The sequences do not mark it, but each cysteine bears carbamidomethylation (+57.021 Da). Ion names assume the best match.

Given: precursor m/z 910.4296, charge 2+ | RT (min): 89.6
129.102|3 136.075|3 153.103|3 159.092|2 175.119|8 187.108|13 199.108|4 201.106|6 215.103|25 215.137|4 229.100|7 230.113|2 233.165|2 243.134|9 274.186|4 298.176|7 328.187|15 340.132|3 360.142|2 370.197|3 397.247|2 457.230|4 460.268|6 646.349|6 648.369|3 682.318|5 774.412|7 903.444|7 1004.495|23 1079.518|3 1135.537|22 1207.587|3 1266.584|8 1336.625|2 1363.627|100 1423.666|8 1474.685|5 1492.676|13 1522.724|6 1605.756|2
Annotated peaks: 175.119 = y1; 274.186 = y2; 460.268 = y3; 646.349 = y4; 774.412 = y5; 903.444 = y6; 1004.495 = y7; 1135.537 = y8; 1266.584 = y9; 1363.627 = y10; 682.318 = y10++; 1492.676 = y11; 1605.756 = y12; 215.103 = b2; 328.187 = b3; 457.230 = b4; 187.108 = a2; 201.106 = internal PM-CO; 229.100 = internal PM; 243.134 = internal IE; 360.142 = internal PMM; 159.092 = imm. W
Match: DVIEPMMTEQWWVR
Chance of being right: 0.99
Mods: none | Formula: C82H122N20O23S2 | Calculated mass: 1818.8433 Da | Error: +0.7 ppm | Share of listed intensity explained: 82% | Bonds covered: 12 of 13 | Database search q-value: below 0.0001 | Protein: Valine--tRNA ligase, mitochondrial (SMACR_05409, A0A8S8ZMW2) | Taxon: Sordaria macrospora | Precursor neutral mass: 1818.845 Da

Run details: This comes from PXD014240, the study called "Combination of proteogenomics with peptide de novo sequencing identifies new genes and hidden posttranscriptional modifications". Source species: Sordaria macrospora. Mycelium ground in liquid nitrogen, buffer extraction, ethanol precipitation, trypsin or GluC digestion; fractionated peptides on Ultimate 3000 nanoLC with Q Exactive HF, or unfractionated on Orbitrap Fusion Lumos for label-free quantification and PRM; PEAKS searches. Experimental condition: strain: R19027 (wild type); genotype: wild type; genome: PRJNA391581; material: mycelium; time: 7 days; medium: BMM liquid medium; method: trypsin digestion, pH 8. The proteins underwent trypsin digestion.